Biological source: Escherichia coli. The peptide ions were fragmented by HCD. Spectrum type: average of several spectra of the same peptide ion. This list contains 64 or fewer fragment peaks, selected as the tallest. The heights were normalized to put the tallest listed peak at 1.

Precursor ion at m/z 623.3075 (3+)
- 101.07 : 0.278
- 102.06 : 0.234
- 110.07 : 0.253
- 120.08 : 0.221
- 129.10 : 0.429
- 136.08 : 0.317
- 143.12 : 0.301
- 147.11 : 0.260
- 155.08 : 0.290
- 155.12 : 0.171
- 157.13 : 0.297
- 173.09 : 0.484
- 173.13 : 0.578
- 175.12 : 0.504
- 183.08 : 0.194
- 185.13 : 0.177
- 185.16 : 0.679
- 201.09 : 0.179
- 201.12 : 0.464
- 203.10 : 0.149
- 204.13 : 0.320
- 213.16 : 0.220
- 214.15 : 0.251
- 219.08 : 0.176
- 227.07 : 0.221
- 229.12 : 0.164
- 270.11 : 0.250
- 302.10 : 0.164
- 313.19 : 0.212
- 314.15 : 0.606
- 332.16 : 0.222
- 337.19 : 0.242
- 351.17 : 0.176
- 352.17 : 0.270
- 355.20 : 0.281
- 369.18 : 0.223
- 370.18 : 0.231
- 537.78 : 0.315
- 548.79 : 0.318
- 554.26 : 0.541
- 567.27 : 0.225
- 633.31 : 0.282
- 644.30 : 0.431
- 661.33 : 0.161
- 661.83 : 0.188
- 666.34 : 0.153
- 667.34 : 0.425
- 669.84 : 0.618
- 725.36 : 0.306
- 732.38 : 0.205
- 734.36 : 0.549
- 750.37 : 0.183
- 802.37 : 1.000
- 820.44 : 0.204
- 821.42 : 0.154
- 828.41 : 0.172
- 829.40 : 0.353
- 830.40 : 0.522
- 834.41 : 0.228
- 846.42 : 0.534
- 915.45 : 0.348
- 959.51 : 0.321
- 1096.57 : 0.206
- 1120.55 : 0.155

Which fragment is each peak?
ion	m/z
y(1) +R	175.12
y(5)	633.31
y(6) +V	732.38
y(7) +N	846.42
y(8) +L	959.51
y(9) +H	1096.57
y(9)(2+)	548.79
y(12)(2+) +GGQ	669.84
y(13)(2+) +E	734.36
y(15)(2+) +SI	834.41
b(2) +EA	201.09
y(7)-NH3	829.40
y(12)-NH3(2+)	661.33
y(13)-H2O(2+)	725.36
b(2)-H2O	183.08
b(3)-H2O	270.11
a(1)	102.06
a(2)	173.09
int. VNV	313.19
Q immonium	101.07
H immonium	110.07
y(12)-NH3(2+)+i	661.83

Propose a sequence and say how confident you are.
EASIEGGQHLNVNVMNR [firm]

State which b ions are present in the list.
b2.

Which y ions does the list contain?
y1, y5, y6, y7, y8, y9, y12, y13 and y15.